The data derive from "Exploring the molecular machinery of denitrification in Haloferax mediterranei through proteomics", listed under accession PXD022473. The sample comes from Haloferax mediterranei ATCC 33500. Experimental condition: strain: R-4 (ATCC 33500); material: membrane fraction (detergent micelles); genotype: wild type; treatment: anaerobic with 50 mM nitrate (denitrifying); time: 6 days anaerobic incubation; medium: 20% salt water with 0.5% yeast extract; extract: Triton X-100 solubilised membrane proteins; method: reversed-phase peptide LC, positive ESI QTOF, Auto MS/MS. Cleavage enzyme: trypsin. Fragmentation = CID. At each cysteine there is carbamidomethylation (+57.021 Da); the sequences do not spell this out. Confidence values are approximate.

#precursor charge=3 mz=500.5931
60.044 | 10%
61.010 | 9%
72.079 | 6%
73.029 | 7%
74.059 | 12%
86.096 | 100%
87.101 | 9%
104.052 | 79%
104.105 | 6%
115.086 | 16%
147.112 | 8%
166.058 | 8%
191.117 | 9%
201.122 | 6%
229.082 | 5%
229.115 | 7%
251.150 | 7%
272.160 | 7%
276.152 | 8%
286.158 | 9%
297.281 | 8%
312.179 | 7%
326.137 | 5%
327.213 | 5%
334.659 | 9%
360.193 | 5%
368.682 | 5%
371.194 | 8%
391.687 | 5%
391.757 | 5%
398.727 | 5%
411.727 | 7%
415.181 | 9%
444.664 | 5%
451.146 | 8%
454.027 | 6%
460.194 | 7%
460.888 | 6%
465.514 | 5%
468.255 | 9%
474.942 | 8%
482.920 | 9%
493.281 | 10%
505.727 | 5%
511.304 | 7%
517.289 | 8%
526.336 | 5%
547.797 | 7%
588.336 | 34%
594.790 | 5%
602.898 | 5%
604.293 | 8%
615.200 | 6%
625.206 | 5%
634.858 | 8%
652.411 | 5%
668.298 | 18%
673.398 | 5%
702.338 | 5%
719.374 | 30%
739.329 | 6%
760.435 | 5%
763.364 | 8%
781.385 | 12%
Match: LHTSNDLMAQLEK
Reliability: very high
Runners-up: none found
PTMs: none
Chemical formula: C63H106N18O22S
Calculated monoisotopic mass: 1498.7450 Da
Precursor mass error: +8.3 ppm
Cleavages seen: 7 of 12
Taxon: Haloferax mediterranei
Residues the ladder does not order: L1-H2, T3-D6, Q10-L11
Ions assigned: 147.112 = y_1, 74.059 = y_1^2, 276.152 = y_2, 517.289 = y_4, 588.336 = y_5, 719.374 = y_6, 360.193 = y_6^2, 251.150 = b_2, 668.298 = b_6, 334.659 = b_6^2, 781.385 = b_7, 286.158 = y_5-NH3^2, 702.338 = y_6-NH3, 326.137 = b_6-NH3^2, 763.364 = b_7-H2O, 604.293 = b_11-NH3^2, 371.194 = internal-QLE, 60.044 = imm. S, 86.096 = imm. L/I, 104.052 = imm. M, 87.101 = imm. L/I M+1